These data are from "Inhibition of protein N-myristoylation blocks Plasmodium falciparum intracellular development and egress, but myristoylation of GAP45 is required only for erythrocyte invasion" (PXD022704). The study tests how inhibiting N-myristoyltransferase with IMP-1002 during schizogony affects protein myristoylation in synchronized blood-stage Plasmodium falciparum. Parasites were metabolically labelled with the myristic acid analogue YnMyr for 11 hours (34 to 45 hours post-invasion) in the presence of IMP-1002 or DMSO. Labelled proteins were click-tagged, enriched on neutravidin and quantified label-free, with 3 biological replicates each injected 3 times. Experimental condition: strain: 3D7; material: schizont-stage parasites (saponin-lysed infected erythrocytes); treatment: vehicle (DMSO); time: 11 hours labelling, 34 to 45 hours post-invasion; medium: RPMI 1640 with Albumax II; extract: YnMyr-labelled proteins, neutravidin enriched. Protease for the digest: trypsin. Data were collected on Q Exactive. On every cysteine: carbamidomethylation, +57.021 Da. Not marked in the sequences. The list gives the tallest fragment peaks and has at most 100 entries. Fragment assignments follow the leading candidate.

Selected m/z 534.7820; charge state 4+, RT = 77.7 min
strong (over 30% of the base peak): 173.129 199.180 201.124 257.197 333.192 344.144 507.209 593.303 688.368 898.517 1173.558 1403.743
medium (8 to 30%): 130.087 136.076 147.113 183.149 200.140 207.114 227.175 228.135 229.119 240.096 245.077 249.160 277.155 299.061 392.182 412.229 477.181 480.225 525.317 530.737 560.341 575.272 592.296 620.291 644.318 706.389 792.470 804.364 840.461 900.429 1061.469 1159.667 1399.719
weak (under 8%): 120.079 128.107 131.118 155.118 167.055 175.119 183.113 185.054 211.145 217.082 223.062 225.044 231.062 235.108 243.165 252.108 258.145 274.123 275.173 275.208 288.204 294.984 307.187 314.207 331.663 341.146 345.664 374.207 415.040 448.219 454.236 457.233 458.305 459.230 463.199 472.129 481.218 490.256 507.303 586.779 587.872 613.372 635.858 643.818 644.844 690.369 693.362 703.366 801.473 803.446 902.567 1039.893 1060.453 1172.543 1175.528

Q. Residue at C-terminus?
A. Lysine, written K.

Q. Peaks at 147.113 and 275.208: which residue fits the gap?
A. The observed gap, 128.095, agrees with the residue mass of lysine (K), 128.095.

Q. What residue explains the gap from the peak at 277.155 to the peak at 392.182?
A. A gap of 115.027 fits aspartate (D), residue mass 115.027.

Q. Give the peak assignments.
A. y1 +K 147.113, y2 +K 275.208, y5 +DAV 560.341, y8 +TIK 902.567, y10 +EQ 1159.667, y12 +DE 1403.743, b2 +YL 277.155, b3 +D 392.182, b4 +D 507.209, b5 +L 620.291, y1-NH3 130.087, y2-H2O 257.197, y9-NH3^2 507.303, y11-H2O^2 635.858, y12-H2O^2 693.362, a2 249.160, a5 592.296, int LDD 344.144, imm(Y) 136.076

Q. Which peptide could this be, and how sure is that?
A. YLDDLIDEEQTIKDAVKK [high]

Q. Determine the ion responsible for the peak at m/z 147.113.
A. The peak at m/z 147.113 is the ion y1, which here means the last residue (K), charge 1+.

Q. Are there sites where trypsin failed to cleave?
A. 2, C-terminal to K13 and K17.

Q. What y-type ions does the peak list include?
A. y1, y2, y5, y8, y10 and y12.

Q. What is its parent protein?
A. Rhoptry-associated membrane antigen (PF3D7_0707300, C0H4M0), residues 589 to 606.